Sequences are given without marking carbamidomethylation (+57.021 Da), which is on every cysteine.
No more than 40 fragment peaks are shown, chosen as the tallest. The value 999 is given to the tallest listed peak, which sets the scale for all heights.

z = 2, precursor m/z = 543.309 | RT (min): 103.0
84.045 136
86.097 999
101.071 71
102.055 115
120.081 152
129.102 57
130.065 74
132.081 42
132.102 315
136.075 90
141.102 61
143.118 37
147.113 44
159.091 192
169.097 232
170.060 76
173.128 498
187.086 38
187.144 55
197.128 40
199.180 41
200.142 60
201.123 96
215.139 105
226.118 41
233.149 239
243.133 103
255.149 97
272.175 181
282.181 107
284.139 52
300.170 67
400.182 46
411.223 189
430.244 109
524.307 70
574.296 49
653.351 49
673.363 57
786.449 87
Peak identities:
- y1, 147.113
- y3, 430.244
- y5, 574.296
- y6, 673.363
- y7, 786.449
- b2, 300.170
- y1-H2O, 129.102
- a2, 272.175
- imm. L/I, 86.097
- imm. W, 159.091
Sequence: WLLVGSPWK, confident, 99%
Monoisotopic mass: 1084.6070 Da
Bonds covered: 5 of 8
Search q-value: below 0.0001
Protein's organism: Danio rerio
Observed mass: 1084.603 Da
Residues the ladder does not order: W1-L2, G5-S6, P7-W8

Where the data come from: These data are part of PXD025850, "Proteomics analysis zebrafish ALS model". The biological source of the sample is Danio rerio. Sample details: material: whole larvae; time: 6 days post fertilization. enzyme=trypsin. The data come from Q Exactive.